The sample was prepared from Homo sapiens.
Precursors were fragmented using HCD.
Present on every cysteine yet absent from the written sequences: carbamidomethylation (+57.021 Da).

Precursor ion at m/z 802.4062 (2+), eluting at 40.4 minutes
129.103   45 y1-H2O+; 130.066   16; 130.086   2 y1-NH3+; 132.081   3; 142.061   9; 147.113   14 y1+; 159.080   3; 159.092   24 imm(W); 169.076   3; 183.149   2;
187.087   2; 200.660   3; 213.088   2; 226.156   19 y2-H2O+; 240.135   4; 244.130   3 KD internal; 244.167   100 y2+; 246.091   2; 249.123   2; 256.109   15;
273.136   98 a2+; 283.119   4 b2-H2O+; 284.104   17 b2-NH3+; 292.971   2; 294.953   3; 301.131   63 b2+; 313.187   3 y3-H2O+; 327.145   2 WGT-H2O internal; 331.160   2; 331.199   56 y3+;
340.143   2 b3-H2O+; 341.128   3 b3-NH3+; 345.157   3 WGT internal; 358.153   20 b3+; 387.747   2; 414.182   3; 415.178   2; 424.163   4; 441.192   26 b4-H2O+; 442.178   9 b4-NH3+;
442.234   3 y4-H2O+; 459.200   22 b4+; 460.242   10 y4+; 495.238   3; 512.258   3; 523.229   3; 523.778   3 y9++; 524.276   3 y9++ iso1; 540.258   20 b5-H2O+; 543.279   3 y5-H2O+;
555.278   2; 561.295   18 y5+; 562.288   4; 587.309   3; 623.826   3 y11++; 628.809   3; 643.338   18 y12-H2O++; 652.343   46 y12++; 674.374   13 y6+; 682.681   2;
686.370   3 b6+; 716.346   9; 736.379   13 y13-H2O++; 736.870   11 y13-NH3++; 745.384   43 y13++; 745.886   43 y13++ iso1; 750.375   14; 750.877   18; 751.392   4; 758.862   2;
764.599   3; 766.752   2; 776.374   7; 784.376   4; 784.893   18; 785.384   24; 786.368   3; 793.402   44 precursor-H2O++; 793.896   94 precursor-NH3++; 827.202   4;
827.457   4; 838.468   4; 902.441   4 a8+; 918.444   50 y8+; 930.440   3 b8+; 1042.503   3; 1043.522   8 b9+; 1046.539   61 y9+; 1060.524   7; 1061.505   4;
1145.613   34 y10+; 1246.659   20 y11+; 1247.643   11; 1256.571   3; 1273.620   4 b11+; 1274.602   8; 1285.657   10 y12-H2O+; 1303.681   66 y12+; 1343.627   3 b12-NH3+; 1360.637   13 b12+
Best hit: NWGTVKDELTESPK - 99%
Mods: none; Elemental formula: C70H110N18O25; Theoretical neutral mass: 1602.7890 Da; Explained intensity: 82%; Backbone bonds with an ion: 12 of 13; Protein: SERPINE1 mRNA-binding protein 1 (SERBP1, Q8NC51); Precursor neutral mass: 1602.798 Da; Order not shown by the fragments: D7-E8